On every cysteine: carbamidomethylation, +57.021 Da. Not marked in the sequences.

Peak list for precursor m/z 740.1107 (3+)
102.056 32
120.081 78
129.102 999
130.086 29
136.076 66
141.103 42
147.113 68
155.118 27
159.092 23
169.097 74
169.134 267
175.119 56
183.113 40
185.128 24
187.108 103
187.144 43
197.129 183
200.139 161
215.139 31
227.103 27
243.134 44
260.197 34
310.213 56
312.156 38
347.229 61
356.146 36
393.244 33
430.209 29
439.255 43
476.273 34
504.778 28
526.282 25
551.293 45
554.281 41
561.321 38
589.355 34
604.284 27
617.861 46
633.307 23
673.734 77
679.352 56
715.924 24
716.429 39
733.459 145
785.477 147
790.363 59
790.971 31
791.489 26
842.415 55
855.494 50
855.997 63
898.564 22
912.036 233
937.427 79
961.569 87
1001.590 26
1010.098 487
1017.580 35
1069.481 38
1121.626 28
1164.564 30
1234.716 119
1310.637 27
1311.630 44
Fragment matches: y1 147.113, y2 260.197, y3 347.229, y4 476.273, y5 589.355, y7 785.477, y7²⁺ 393.244, y8 898.564, y13²⁺ 733.459, y14²⁺ 790.971, y15²⁺ 855.494, y16²⁺ 912.036, y17²⁺ 961.569, y18²⁺ 1010.098, y18³⁺ 673.734, y19³⁺ 716.429, b2 200.139, y1-H2O 129.102, y1-NH3 130.086, y18-NH3²⁺ 1001.590, b2-NH3 183.113, internal PVL 310.213, internal PVLE 439.255, internal PVLED 554.281, imm E 102.056, y15²⁺ 13C 855.997
Best candidate: AKPVLEDLRQGLLPVLESLK [99%]
Theoretical neutral mass: 2217.3097 Da | Error: +0.3 ppm | Intensity explained: 60% | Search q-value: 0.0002 | Protein: Apolipoprotein A-I (APOA1, P15497) | Position in protein: 229-248 | Taxon: Bos taurus | Precursor neutral mass: 2217.310 Da | Order taken from the database: L8-L12, P14-V15

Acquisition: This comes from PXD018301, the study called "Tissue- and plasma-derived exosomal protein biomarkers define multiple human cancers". The study's record names Homo sapiens and Mus musculus. Sample conditions: strain: AsPC-1 (pancreatic cancer cell line); material: exosomes from cell culture supernatant; extract: sequential ultracentrifugation, tryptic digest. Proteins were proteolysed with trypsin. Ions fragmented via HCD.